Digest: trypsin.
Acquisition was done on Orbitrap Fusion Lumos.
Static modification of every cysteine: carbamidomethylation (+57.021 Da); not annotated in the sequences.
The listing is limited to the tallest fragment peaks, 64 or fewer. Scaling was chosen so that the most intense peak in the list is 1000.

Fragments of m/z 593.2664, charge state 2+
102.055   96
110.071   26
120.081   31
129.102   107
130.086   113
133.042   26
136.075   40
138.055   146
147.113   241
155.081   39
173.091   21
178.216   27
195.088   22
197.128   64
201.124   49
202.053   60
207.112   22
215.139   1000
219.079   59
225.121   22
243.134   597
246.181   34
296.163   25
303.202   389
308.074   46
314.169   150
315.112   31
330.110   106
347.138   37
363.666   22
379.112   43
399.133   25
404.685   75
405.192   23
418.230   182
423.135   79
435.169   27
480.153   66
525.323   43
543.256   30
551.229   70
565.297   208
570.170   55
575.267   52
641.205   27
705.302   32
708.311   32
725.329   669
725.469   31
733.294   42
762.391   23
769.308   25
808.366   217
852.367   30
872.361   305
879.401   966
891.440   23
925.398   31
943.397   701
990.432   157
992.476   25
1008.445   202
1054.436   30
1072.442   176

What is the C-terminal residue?
Lysine (K)

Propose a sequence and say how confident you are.
* LEAM[Oxidation]CFDGVK (prob. 0.99)

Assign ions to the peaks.
a2: 215.139
y8-CH4SO: 879.401
y8: 943.397
y6: 725.329
b2: 243.134
y3: 303.202
y7: 872.361
y1: 147.113
y7-CH4SO: 808.366
y5: 565.297
y9-CH4SO: 1008.445
y4: 418.230
y9: 1072.442
b3: 314.169
y1-NH3: 130.086
y1-H2O: 129.102
immonium E: 102.055
CFD internal: 423.135
CFDG internal: 480.153
AM[Oxidation] internal: 219.079
M[Oxidation]CFD internal: 570.170
M[Oxidation]C internal: 308.074
AM[Oxidation]C internal: 379.112
y2: 246.181
immonium F: 120.081
y8-H2O: 925.398
y9-H2O: 1054.436
immonium C(cam): 133.042
b3-H2O: 296.163
b2-H2O: 225.121